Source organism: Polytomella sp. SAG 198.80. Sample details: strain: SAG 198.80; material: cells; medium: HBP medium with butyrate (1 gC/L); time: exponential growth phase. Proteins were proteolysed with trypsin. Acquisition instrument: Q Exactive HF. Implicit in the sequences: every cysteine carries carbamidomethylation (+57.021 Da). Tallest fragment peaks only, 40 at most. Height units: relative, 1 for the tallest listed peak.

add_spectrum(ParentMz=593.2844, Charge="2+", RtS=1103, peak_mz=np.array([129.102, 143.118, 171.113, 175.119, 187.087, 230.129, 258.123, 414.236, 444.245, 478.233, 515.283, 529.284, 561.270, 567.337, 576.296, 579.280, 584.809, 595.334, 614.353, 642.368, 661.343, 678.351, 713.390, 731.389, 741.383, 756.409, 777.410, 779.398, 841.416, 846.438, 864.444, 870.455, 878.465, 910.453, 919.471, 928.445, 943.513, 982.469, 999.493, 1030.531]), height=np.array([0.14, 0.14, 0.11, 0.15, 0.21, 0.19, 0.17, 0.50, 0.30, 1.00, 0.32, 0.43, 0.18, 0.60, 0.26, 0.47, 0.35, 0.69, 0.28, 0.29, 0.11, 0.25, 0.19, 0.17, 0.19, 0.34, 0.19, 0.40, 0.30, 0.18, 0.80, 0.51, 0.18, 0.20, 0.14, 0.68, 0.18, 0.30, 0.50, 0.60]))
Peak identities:
m/z 478.233: y4
m/z 579.280: y5
m/z 678.351: y6
m/z 841.416: y7
m/z 928.445: y8
m/z 258.123: b2
m/z 129.102: y1-H2O
m/z 414.236: y4-CH4SO
m/z 515.283: y5-CH4SO
m/z 561.270: y5-H2O
m/z 614.353: y6-CH4SO
m/z 777.410: y7-CH4SO
m/z 864.444: y8-CH4SO
m/z 230.129: a2
Sequence: AWSYVTPM[Oxidation]SK
Est. probability: 0.98
Modified residues: oxidation on M8; Error: +0.5 ppm; Bond coverage: 5 of 9; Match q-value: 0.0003; Source protein: Attractin/MKLN-like beta-propeller domain-containing protein (PPAR00522_LOCUS9740, A0A7S0UVS6); Protein positions: 305-314; Measured neutral mass: 1184.554 Da; Residues whose order the peaks leave open: A1-W2, P7-K10